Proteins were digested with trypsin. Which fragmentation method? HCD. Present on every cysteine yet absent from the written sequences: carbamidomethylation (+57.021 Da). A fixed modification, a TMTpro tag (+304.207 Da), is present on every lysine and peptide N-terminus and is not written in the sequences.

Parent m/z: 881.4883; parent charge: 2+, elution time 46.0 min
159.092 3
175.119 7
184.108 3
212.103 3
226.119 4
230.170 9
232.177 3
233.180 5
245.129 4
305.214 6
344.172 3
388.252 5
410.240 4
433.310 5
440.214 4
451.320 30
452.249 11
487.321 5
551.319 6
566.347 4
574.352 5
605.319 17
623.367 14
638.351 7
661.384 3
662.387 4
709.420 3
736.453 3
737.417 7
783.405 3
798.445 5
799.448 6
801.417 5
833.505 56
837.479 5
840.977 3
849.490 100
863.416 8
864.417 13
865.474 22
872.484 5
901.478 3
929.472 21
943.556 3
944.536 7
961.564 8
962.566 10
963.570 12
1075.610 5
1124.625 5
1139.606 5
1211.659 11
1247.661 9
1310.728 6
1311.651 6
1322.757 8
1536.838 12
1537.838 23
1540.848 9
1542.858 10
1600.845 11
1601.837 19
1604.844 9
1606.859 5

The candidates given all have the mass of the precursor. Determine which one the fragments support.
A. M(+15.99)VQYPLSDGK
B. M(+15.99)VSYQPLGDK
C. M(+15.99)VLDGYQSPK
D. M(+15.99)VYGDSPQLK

M(+15.99)VSYQPLGDK, candidate B. Compare the matched b and y ions: 8 for A, 16 for B, 6 for C and 6 for D.

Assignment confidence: very high
Annotation: 305.214 intact tag, 433.310 y1-H2O, 451.320 y1, 452.249 b1, 487.321 b2-CH4SO, 551.319 b2, 566.347 y2, 574.352 b3-CH4SO, 623.367 y3, 638.351 b3, 736.453 y4, 737.417 b4-CH4SO, 783.405 b4-H2O, 801.417 b4, 833.505 y5, 849.490 precursor-CH4SO^2+, 865.474 b5-CH4SO, 872.484 precursor-H2O^2+, 901.478 a5, 929.472 b5, 943.556 y6-H2O, 944.536 y6-NH3, 961.564 y6, 1075.610 b7-CH4SO, 1124.625 y7, 1139.606 b7, 1211.659 y8, 1247.661 b9-CH4SO, 1310.728 y9, 1311.651 b9